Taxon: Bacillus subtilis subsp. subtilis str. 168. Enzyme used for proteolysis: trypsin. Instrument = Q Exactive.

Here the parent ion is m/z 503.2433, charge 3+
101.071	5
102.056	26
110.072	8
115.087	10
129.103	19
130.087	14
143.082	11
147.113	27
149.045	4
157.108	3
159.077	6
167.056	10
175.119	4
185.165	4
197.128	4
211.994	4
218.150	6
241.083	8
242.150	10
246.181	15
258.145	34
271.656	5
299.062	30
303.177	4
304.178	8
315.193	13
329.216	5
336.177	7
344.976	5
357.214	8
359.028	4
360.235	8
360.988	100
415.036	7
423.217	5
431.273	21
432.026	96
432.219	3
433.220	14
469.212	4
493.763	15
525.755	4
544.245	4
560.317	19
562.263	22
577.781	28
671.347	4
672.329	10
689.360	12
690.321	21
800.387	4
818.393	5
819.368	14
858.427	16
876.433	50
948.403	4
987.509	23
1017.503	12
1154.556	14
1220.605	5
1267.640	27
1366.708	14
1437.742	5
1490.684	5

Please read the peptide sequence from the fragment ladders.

The precursor, m/z 503.2433 with charge state 3+, has neutral mass 1506.708 Da.

y series, C-terminal residue first, counted from water plus a proton (19.018):
y1 147.113: +128.095 = K
y3 360.235: +213.122 = possibly G + R, or N + V (order not shown)
y4 431.273: +71.038 = A
y5 560.317: +129.044 = E
y6 689.360: +129.043 = E
Final y -> MH+: 818.36 = an unread stretch

b series, read from the N-terminus, beginning at a proton (1.007):
b2 304.178: +303.171 = possibly F + R (order not shown)
b3 433.220: +129.042 = E
b4 562.263: +129.043 = E
b5 690.321: +128.058 = Q
b6 819.368: +129.047 = E
b7 948.403: +129.035 = E

From these steps alone: <303.171>EEQEEEA<213.122>K.

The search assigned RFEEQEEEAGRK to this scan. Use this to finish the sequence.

303.171: RF, 303.170 by calculation
213.122: GR, 213.123 by calculation
Its calculated mass is 1506.706 Da, and the precursor gives 1506.708.

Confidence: firm, 99%
Fragment annotation: 147.113 is y1+, 360.235 is y3+, 431.273 is y4+, 560.317 is y5+, 689.360 is y6+, 304.178 is b2+, 433.220 is b3+, 562.263 is b4+, 690.321 is b5+, 819.368 is b6+, 948.403 is b7+, 129.103 is y1-H2O+, 130.087 is y1-NH3+, 271.656 is y5-H2O++, 671.347 is y6-H2O+, 672.329 is y6-NH3+, 336.177 is y6-H2O++, 800.387 is y7-H2O+, 101.071 is imm Q, 102.056 is imm E